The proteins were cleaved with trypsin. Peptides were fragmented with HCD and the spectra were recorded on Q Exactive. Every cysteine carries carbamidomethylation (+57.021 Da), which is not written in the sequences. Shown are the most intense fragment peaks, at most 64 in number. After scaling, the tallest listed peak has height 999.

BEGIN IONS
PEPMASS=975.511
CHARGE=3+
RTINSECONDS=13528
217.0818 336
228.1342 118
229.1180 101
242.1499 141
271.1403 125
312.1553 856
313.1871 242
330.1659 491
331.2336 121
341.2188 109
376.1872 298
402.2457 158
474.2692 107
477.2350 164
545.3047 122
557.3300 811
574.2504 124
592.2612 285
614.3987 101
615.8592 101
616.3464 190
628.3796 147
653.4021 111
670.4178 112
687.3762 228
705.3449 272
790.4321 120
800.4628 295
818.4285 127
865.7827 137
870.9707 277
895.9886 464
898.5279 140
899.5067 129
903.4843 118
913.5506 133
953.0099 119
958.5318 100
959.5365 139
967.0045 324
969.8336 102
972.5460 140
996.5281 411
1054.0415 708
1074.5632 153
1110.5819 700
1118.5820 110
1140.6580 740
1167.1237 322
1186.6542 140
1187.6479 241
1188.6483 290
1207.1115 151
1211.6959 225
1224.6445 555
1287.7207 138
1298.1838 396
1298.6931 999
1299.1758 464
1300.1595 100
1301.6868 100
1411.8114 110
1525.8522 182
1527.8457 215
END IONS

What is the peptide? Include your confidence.
DTLFDLLDSNPGYKDFGKEVIPEALK - 90%

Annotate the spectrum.
312.1553 → b3-H2O
557.3300 → y5
1054.0415 → y19++
1110.5819 → y20++
1224.6445 → y22++
330.1659 → b3
895.9886 → y16++
996.5281 → y18++
217.0818 → b2
1167.1237 → y21++
376.1872 → internal LFD
592.2612 → b5
705.3449 → b6
477.2350 → b4
898.5279 → y8
865.7827 → y23+++
818.4285 → b7
574.2504 → b5-H2O
331.2336 → y3
790.4321 → a7
953.0099 → y17++
903.4843 → y24+++
670.4178 → y6
969.8336 → precursor-NH3+++
615.8592 → y11++
Likely interfering peptide: LDSGDYDCLILAAAGLER, 2+, precursor 976.48. Ions: b2 229.1180, y4 474.2692, y5 545.3047, y6 616.3464, y7 687.3762, y8 800.4628, y9 913.5506, y11 1186.6542, y12 1301.6868